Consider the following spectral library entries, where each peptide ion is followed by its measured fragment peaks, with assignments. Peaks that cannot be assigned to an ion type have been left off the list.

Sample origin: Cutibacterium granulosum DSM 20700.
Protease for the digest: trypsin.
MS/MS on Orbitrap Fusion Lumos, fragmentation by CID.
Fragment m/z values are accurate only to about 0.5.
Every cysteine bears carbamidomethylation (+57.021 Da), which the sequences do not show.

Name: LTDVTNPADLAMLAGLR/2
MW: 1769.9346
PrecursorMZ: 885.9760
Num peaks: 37
312.2 2 b3-H2O
330.2 5 b3
345.2 18 y3
401.2 7 a4
416.3 13 y4
429.2 5 b4
529.4 12 y5
530.3 13 b5
531.3 3 b5+i
626.3 12 b6-H2O
627.4 12 b6-NH3
644.3 22 b6
645.5 3 b6+i
660.4 13 y6
724.4 3 b7-NH3
731.5 23 y7
732.4 3 y7+i
812.5 2 b8
844.5 9 y8
845.7 4 y8+i
927.4 5 b9
928.4 2 b9+i
959.6 10 y9
1023.5 4 b10-NH3
1040.6 7 b10
1093.6 4 b11-H2O
1111.7 6 b11
1127.7 100 y11
1128.7 36 y11+i
1241.7 24 y12
1242.8 13 y12+i
1337.7 4 b13-H2O
1342.9 25 y13
1343.9 7 y13+i
1355.8 4 b13
1426.8 3 b14
1427.7 2 b14+i
Estimated probability: 99%

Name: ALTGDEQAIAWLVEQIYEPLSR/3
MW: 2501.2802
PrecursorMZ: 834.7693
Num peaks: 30
357.3 3 y3-H2O
472.3 100 y4
473.3 32 y4+i
583.3 5 y5-H2O
601.4 54 y5
602.4 25 y5+i
635.4 9 b12(2+)
715.4 3 b7
764.5 67 y6
765.4 40 y6+i
769.4 3 b8-NH3
786.5 7 b8
787.4 2 b8+i
870.4 32 b16(2+)
877.5 10 y7
878.6 7 y7+i
881.5 4 b9-H2O
882.5 4 b9-NH3
899.5 25 b9
951.8 11 b17(2+)
952.6 20 b10-H2O
970.6 14 b10
971.6 9 b10+i
1005.7 6 y8
1006.6 4 y8+i
1156.7 19 b11
1157.7 14 b11+i
1269.8 4 b12
1368.8 8 b13
1497.8 2 b14
Estimated probability: 99%

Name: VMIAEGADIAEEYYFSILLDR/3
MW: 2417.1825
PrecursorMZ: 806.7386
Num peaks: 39
290.2 26 y2
403.2 74 y3
404.2 12 y3+i
516.4 100 y4
517.4 17 y4+i
544.3 7 b5
629.5 41 y5
630.5 8 y5+i
672.4 8 b7
697.0 9 b13(2+)
716.5 43 y6
717.3 22 y6+i
778.8 29 b14(2+)
852.0 20 b15(2+)
863.5 51 y7
864.5 26 y7+i
886.6 15 b16-H2O(2+)
895.8 17 b16(2+)
900.4 25 b9
901.4 8 b9+i
943.3 62 b17-H2O(2+)
952.4 12 b17(2+)
971.6 15 b10
972.5 11 b10+i
1008.8 43 b18(2+)
1009.6 31 y8-NH3
1010.5 5 y8-NH3+i
1026.7 23 y8
1027.5 11 y8+i
1065.3 30 b19(2+)
1094.7 6 y19(2+)
1100.6 6 b11
1189.7 7 y9
1229.7 25 b12
1230.7 15 b12+i
1392.7 16 b13
1393.7 11 b13+i
1555.8 9 b14
1771.9 8 b16-H2O
Estimated probability: 99%

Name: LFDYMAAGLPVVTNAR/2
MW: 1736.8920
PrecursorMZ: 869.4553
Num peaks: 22
461.2 13 y4
462.3 4 y4+i
511.2 2 a4
539.3 2 b4
560.3 8 y5
670.4 8 b5
741.2 9 b6
742.3 4 b6+i
756.5 100 y7
757.5 41 y7+i
812.5 32 b7
813.5 13 b7+i
851.5 8 b8-H2O
926.6 45 y9
927.6 23 y9+i
964.5 12 b9-H2O
965.6 4 b9-H2O+i
982.6 46 b9
997.7 32 y10
998.6 9 y10+i
1068.7 10 y11
1069.8 5 y11+i
Estimated probability: 99%